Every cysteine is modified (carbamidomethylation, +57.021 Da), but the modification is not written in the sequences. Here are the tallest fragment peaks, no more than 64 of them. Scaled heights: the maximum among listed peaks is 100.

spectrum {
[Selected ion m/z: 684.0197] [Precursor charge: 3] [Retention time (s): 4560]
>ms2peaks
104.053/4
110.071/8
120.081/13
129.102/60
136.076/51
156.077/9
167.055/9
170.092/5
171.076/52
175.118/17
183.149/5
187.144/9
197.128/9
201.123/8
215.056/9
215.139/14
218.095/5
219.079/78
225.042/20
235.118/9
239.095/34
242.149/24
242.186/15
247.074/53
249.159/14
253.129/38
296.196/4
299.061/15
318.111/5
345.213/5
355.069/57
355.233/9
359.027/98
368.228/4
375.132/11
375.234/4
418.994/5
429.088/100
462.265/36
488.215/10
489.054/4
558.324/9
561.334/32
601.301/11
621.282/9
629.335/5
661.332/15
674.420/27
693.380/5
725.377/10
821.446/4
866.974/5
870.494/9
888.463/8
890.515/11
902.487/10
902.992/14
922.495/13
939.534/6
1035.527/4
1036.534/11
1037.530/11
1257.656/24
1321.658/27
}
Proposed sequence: DMAGLLKPAACTM(+15.99)LVSSLR (almost certain)
PTMs: oxidation on M13
Elemental formula: C86H152N24O27S3
Bond coverage: 13 of 18
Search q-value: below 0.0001
Neutral mass: 2049.037 Da
Order taken from the database: D1-M2, P8-C11, S17-L18
Labelled peaks:
- 175.12: y1
- 375.23: y3
- 462.27: y4
- 561.33: y5
- 674.42: y6
- 821.45: y7
- 922.50: y8
- 1321.66: y12
- 661.33: y12²⁺
- 725.38: y13²⁺
- 866.97: y16²⁺
- 902.49: y17²⁺
- 247.07: b2
- 318.11: b3
- 375.13: b4
- 488.22: b5
- 601.30: b6
- 1257.66: y12-CH4SO
- 629.34: y12-CH4SO²⁺
- 693.38: y13-CH4SO²⁺
- 870.49: y17-CH4SO²⁺
- 219.08: a2
- 242.15: int. AGL
- 355.23: int. AGLL
- 368.23: int. KPAA
- 104.05: M immonium
- 902.99: y17²⁺ M+1

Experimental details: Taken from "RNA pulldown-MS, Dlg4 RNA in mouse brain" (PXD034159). The specimen is from Mus musculus. Sample conditions: material: brain lysate; extract: RNA pulldown eluate (biotin elution). Cleavage enzyme: trypsin. Data acquired on Q Exactive HF.